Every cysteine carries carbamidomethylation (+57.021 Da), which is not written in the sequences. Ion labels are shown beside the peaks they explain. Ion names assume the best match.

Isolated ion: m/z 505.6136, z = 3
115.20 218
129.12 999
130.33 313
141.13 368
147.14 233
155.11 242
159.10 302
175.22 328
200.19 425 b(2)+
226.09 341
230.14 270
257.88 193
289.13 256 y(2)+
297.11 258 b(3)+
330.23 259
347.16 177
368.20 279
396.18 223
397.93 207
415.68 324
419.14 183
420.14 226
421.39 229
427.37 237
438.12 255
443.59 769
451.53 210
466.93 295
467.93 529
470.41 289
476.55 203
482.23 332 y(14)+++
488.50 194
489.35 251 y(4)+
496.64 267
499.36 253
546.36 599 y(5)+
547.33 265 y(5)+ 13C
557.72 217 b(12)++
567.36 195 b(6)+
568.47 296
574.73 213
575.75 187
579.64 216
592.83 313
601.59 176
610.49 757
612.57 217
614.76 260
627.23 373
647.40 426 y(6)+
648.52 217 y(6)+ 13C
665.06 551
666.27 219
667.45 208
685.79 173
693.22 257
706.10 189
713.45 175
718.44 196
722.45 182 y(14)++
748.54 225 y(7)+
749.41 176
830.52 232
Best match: AKPQAAVTTTGSLRN
Confidence: 99%
Elemental formula: C63H111N21O22; Explained intensity: 21%; Cleavages seen: 10 of 14; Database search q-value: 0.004; Measured neutral mass: 1513.819 Da; Residues the ladder does not order: Q4-A6, V7-T8, R14-N15

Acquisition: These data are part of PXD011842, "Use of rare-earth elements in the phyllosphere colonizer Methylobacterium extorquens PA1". The sample originates from Methylorubrum extorquens PA1. Conditions of this sample: strain: PA1; material: bacterial cells. Proteins were subjected to digestion with trypsin. Spectra from Orbitrap Fusion, fragmentation method HCD. Expect fragment mass errors of up to 0.5 m/z.